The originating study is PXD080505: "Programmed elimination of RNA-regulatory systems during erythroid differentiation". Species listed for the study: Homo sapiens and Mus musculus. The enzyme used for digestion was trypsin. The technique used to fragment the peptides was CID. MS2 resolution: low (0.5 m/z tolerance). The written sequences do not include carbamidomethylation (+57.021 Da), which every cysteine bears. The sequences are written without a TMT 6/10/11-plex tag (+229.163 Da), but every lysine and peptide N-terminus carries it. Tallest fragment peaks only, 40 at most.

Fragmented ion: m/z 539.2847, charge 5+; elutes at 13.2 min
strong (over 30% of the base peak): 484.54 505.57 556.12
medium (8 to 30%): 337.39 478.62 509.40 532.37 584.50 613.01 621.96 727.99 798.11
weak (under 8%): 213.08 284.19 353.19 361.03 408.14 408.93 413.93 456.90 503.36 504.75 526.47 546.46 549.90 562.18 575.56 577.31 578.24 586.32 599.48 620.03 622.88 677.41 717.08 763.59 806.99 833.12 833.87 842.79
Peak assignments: 456.90: y6++, 505.57: y7++, 584.50: y9++, 620.03: y10++, 484.54: y12+++, 586.32: b8++, 621.96: b9++, 727.99: b11++, 763.59: b12++, 798.11: b13-H2O++, 478.62: y12-H2O+++ or y12-NH3+++
Sequences that fit:
- DHTEQTETAPDASAPPSVRPK	probable
PTMs: only the fixed ones | Chemical formula: C109[13C]8H188N30[15N]2O40 | Calculated monoisotopic mass: 2691.3870 Da | Share of listed intensity explained: 59% | Protein: (E3-independent) E2 ubiquitin-conjugating enzyme UBE2O (Ube2o, Q6ZPJ3) | Protein positions: 1211-1231 | Observed mass: 2691.387 Da | Order not fixed by the main ion series: D1-T8, P10-D11, S13-A14, P16-K21